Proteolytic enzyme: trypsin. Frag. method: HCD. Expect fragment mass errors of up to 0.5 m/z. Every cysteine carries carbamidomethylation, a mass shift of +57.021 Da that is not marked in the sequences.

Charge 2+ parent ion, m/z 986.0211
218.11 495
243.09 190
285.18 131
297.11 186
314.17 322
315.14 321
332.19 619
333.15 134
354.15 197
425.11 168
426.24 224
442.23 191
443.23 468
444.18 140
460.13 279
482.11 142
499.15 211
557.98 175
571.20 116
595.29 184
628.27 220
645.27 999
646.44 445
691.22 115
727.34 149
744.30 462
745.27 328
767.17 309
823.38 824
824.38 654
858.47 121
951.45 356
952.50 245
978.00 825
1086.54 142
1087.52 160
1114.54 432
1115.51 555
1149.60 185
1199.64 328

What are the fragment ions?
{"y2 +AK": 218.11, "y3 +N": 332.19, "y4 +Q": 460.13, "y6 +GQ": 645.27, "y7 +V": 744.30, "y13^2": 767.17, "b5": 595.29, "b7 +LD": 823.38, "b8 +Q": 951.45, "b9 +Y": 1114.54, "b9^2": 557.98, "y3-H2O": 314.17, "y4-H2O": 442.23, "y4-NH3": 443.23, "y5-NH3": 571.20, "y6-NH3": 628.27, "y7-NH3": 727.34, "b6-NH3": 691.22, "a9": 1086.54, "p-NH3^2": 978.00, "y4-NH3 isotope": 444.18, "y6 isotope": 646.44, "b8 isotope": 952.50}

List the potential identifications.
* (pyro)-QIVDRLDQYIVGQQNAK [99%]

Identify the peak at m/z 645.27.
The identity of the m/z 645.27 peak is y6: the last 6 residues (GQQNAK), charge 1+.

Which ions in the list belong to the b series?
b5, b7, b8 and b9.